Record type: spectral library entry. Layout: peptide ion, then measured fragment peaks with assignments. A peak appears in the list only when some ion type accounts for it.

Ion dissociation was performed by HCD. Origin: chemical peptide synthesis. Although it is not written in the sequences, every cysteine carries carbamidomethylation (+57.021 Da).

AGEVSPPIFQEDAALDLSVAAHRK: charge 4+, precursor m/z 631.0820
(110.071; 328) (immonium H)
(120.081; 1000) (immonium F)
(129.066; 153) (b2)
(129.102; 293) (y1-H2O)
(130.085; 48) (y1-NH3)
(143.116; 51) (int. VA-CO)
(147.112; 88) (y1)
(157.096; 125) (int. SP-CO)
(157.133; 67) (int. AL-CO)
(159.075; 85) (int. GE-CO)
(169.096; 63) (int. VS-H2O)
(171.112; 51) (int. VA)
(173.127; 67) (int. LS-CO)
(183.112; 74) (int. LS-H2O)
(183.149; 173) (int. PI-CO)
(185.092; 94) (int. SP)
(185.127; 69) (int. AL)
(187.071; 167) (int. GE)
(187.107; 75) (int. VS)
(201.123; 142) (int. LS)
(211.143; 91) (int. PI)
(229.119; 128) (int. EV)
(258.109; 341) (b3)
(276.133; 128) (int. FQ)
(282.144; 58) (int. SPP)
(286.138; 68) (int. GEV)
(298.101; 54) (int. EDA-H2O)
(300.155; 90) (int. ALD)
(303.213; 58) (y2)
(308.198; 164) (int. PPI)
(316.113; 62) (int. EDA)
(371.193; 60) (int. DAAL)
(426.198; 59) (b5-H2O)
(440.274; 99) (y3)
(441.271; 73) (y8²⁺)
(444.209; 78) (b5)
(455.262; 85) (int. PPIF)
(511.312; 180) (y4)
(541.259; 98) (b6)
(555.321; 86) (y10²⁺)
(582.348; 286) (y5)
(590.834; 49) (y11²⁺)
(626.361; 50) (y12²⁺)
(638.313; 65) (b7)
(681.416; 148) (y6)
(683.869; 76) (y13²⁺)
(712.362; 55) (int. PPIFQE)
(733.388; 47) (b8-H2O)
(748.392; 47) (y14²⁺)
(751.401; 118) (b8)
(768.450; 329) (y7)
(803.418; 45) (y15-H2O²⁺)
(803.917; 73) (y15-NH3²⁺)
(881.539; 161) (y8)
(996.557; 239) (y9)
(1109.651; 119) (y10)
(1180.666; 70) (y11)
Estimated confidence: almost certain

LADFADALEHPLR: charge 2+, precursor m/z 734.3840
(110.071; 120) (immonium H)
(120.081; 502) (immonium F)
(157.134; 491) (a2)
(175.119; 321) (y1)
(183.149; 82) (int. PL-CO)
(185.128; 478) (b2)
(187.072; 83) (int. AD)
(191.118; 59) (int. FA-CO)
(211.144; 85) (int. PL)
(219.113; 86) (int. FA)
(235.107; 480) (int. DF-CO)
(243.134; 26) (int. LE)
(258.109; 82) (int. ADA)
(263.103; 307) (int. DF)
(267.108; 51) (int. EH)
(271.176; 32) (y2-NH3)
(288.204; 57) (y2)
(300.155; 1000) (b3)
(334.140; 447) (int. ADF)
(348.201; 32) (int. HPL)
(367.246; 31) (y3-H2O)
(368.229; 197) (y3-NH3)
(371.194; 75) (int. ADAL)
(380.194; 43) (int. LEH)
(385.256; 810) (y3)
(405.176; 113) (int. ADFA)
(418.243; 33) (y7²⁺)
(419.229; 143) (a4)
(447.224; 65) (b4)
(449.167; 89) (int. DFAD)
(451.230; 73) (int. ALEH)
(475.754; 41) (y8²⁺)
(490.266; 40) (a5)
(504.305; 57) (y4-H2O)
(505.289; 106) (y4-NH3)
(511.280; 42) (y9²⁺)
(518.262; 61) (b5)
(522.315; 996) (y4)
(584.812; 35) (y10²⁺)
(615.273; 27) (b6-H2O)
(633.293; 49) (b6)
(642.325; 32) (y11²⁺)
(651.357; 478) (y5)
(747.414; 26) (y6-NH3)
(764.441; 450) (y6)
(818.445; 44) (y7-NH3)
(835.478; 918) (y7)
(932.493; 28) (y8-H2O)
(933.482; 82) (y8-NH3)
(950.505; 886) (y8)
(1003.532; 31) (y9-H2O)
(1004.516; 51) (y9-NH3)
(1021.542; 798) (y9)
(1168.607; 270) (y10)
(1266.619; 37) (y11-NH3)
(1283.640; 322) (y11)
(1354.670; 88) (y12)
Estimated confidence: almost certain

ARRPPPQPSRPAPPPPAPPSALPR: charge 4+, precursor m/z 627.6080
(159.075; 48) (int. SA)
(175.118; 134) (y1)
(226.118; 90) (int. PQ)
(255.144; 77) (y2-NH3)
(272.171; 54) (y2)
(320.694; 221) (y6²⁺)
(353.181; 49) (int. APPS)
(369.219; 1000) (y7²⁺)
(384.247; 82) (b3)
(402.235; 86) (b7²⁺)
(437.914; 117) (b12³⁺)
(470.269; 114) (b13³⁺)
(501.790; 135) (y10²⁺)
(502.619; 791) (b14³⁺)
(534.971; 835) (b15³⁺)
(543.324; 97) (y5)
(567.322; 226) (b16³⁺)
(572.326; 66) (b10²⁺)
(591.000; 638) (b17³⁺)
(598.847; 80) (y12²⁺)
(623.103; 77) (parent-H2O⁴⁺)
(623.351; 107) (b18³⁺)
(640.379; 589) (y6)
(647.861; 450) (b12-NH3²⁺)
(708.726; 108) (y21³⁺)
(737.429; 590) (y7)
(746.088; 50) (b22³⁺)
(808.466; 243) (y8)
(852.985; 123) (y17²⁺)
(877.484; 297) (b17-NH3²⁺)
(885.997; 669) (b17²⁺)
(905.524; 432) (y9)
(1002.579; 205) (y10)
Estimated confidence: almost certain

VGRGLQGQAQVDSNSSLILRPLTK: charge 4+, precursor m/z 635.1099
(129.102; 650) (a2)
(130.086; 235) (y1-NH3)
(143.118; 185) (int. GL-CO)
(147.113; 303) (y1)
(157.060; 106) (int. SS-H2O)
(171.112; 104) (int. GL)
(173.128; 146) (int. SL-CO)
(175.070; 144) (int. SS)
(183.113; 391) (int. SL-H2O)
(183.149; 216) (int. PL-CO)
(186.088; 427) (int. QG)
(187.107; 137) (int. VD-CO)
(199.179; 145) (int. LI-CO)
(200.103; 460) (int. QA)
(201.122; 146) (int. SL)
(202.082; 285) (int. SN)
(211.145; 165) (int. PL)
(215.102; 145) (int. VD)
(227.174; 108) (int. LI)
(248.161; 345) (y2)
(257.123; 118) (int. GQA)
(271.103; 121) (int. SNS-H2O)
(289.113; 100) (int. SNS)
(306.184; 137) (b6²⁺)
(312.189; 165) (int. PLT)
(313.198; 194) (b3)
(334.695; 265) (b7²⁺)
(370.217; 150) (b4)
(390.211; 132) (b8-NH3²⁺)
(398.725; 240) (b8²⁺)
(404.141; 105) (int. DSNS)
(425.730; 117) (b9-NH3²⁺)
(434.243; 257) (b9²⁺)
(455.309; 390) (a5)
(458.297; 585) (y4)
(483.305; 456) (b5)
(564.357; 135) (y10²⁺)
(611.362; 750) (b6)
(614.400; 593) (y5)
(664.900; 196) (y12²⁺)
(665.400; 212) (y12²⁺ M+1)
(668.386; 678) (b7)
(713.901; 109) (y13-NH3²⁺)
(722.414; 347) (y13²⁺)
(723.396; 116) (y20³⁺)
(727.483; 1000) (y6)
(768.443; 512) (a8)
(771.943; 205) (y14²⁺)
(779.409; 102) (b8-NH3)
(796.445; 672) (b8)
(827.455; 140) (y15-NH3²⁺)
(839.483; 500) (a9)
(840.574; 896) (y7)
(867.483; 415) (b9)
(871.481; 112) (y16²⁺)
(953.652; 548) (y8)
(967.545; 132) (a10)
(995.536; 236) (b10)
(1040.684; 569) (y9)
(1127.712; 408) (y10)
(1241.750; 161) (y11)
(1328.785; 160) (y12)
(1443.814; 186) (y13)
Estimated confidence: almost certain